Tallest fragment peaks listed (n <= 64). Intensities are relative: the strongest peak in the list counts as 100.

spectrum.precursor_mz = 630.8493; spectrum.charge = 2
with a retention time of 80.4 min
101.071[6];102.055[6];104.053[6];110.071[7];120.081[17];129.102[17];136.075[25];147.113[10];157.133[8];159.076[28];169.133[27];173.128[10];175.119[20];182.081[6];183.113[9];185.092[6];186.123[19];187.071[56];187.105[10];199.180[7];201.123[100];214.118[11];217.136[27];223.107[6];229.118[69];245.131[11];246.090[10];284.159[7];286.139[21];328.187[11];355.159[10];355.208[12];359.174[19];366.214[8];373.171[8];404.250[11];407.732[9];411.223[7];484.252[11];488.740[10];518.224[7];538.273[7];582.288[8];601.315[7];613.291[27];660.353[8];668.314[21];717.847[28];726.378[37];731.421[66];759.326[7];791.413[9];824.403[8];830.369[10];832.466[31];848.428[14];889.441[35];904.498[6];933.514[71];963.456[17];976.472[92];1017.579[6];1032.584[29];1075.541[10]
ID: DIVTTPNFVVR
Match confidence: 0.99
Next best: -
Theoretical neutral mass: 1259.6874 Da; Error: -2.6 ppm; Bond coverage: 5 of 10; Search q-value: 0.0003; Protein match: site-specific DNA-methyltransferase (adenine-specific) (DWX27_01965, A0A412PJZ8); Position in protein: 356-366; Taxon: Bacteroides intestinalis; Precursor neutral mass: 1259.684 Da
Assigned peaks:
| m/z | ion |
|---|---|
| 120.081 | imm. F |
| 175.119 | y1 |
| 201.123 | a2 |
| 229.118 | b2 |
| 328.187 | b3 |
| 366.214 | y6 2+ |
| 407.732 | y7-H2O 2+ |
| 411.223 | b4-H2O |
| 731.421 | y6 |
| 832.466 | y7 |
| 933.514 | y8 |
| 1032.584 | y9 |
Apparently also in the isolation window: LMNVVGDSIDGMKELDR/3 at m/z 631.31, with b2 245.131, b3 359.174, y6 791.413, y7 848.428, y8 963.456

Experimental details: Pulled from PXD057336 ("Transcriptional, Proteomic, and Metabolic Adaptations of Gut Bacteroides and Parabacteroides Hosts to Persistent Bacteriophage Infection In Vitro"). The enzyme used for digestion was trypsin. The measurements used Orbitrap Exploris 480 as the mass spectrometer and HCD for fragmentation.